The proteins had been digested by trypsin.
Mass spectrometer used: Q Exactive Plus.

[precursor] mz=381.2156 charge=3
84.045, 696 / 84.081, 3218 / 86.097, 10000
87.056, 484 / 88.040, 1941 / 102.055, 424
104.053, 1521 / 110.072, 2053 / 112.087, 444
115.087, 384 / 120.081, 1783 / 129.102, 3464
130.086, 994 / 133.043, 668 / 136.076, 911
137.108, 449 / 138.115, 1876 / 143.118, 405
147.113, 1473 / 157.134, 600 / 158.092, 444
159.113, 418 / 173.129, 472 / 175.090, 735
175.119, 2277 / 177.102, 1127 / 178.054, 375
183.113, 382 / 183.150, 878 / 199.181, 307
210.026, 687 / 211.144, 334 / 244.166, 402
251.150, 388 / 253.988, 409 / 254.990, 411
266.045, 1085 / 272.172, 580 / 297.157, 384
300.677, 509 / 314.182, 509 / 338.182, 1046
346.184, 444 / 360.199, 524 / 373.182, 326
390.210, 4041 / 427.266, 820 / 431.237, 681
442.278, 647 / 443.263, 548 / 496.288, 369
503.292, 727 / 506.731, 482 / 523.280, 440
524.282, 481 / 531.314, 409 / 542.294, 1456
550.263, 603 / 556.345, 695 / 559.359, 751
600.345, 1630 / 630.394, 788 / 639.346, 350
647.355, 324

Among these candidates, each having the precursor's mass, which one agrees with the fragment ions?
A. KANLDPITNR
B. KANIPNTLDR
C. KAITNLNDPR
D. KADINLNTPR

Candidate A, KANLDPITNR. Matched b and y ion counts: 9 for A, 3 for B, 2 for C and 5 for D.

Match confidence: high, 99%
Peak assignments:
175.12 → y(1)
390.21 → y(3)
503.29 → y(4)
600.35 → y(5)
300.68 → y(5)(2+)
314.18 → b(3)
427.27 → b(4)
542.29 → b(5)
639.35 → b(6)
158.09 → y(1)-NH3
373.18 → y(3)-NH3
183.11 → b(2)-NH3
297.16 → b(3)-NH3
524.28 → b(5)-H2O
84.08 → immonium K-NH3
86.10 → immonium L/I
87.06 → immonium N
88.04 → immonium D
112.09 → immonium R-NH3